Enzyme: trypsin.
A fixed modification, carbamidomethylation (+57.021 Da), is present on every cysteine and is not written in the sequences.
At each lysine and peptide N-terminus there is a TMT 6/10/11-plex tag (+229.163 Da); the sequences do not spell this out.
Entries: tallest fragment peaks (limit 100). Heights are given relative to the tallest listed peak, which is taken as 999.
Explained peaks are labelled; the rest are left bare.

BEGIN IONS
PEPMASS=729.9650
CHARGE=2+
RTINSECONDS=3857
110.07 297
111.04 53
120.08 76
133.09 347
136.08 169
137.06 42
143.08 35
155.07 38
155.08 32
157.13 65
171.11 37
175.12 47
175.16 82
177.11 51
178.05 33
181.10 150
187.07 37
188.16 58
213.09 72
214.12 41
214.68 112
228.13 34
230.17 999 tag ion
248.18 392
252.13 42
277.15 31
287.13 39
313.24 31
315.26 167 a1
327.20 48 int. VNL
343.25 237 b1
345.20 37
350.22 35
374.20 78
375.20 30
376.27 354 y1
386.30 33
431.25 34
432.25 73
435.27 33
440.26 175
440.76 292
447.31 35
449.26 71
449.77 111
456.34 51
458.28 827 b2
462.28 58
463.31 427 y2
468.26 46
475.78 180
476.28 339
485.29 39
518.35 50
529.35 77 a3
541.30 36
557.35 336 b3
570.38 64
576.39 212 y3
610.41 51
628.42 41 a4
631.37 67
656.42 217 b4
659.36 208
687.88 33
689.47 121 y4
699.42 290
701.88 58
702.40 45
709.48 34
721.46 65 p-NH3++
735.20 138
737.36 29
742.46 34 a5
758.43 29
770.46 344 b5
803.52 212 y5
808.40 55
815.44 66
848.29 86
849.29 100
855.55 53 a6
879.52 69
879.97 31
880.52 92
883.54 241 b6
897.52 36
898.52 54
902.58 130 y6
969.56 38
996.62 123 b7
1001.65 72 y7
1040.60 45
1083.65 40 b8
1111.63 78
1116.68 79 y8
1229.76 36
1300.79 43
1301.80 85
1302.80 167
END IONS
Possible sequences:
1) LDVVNLISK [0.99]
Elemental formula: C61[13C]8H121N13[15N]2O18 | Matched intensity: 46% | Cleavages seen: 8 of 8 | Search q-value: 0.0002 | Neutral mass: 1457.915 Da | Residues whose order the peaks leave open: none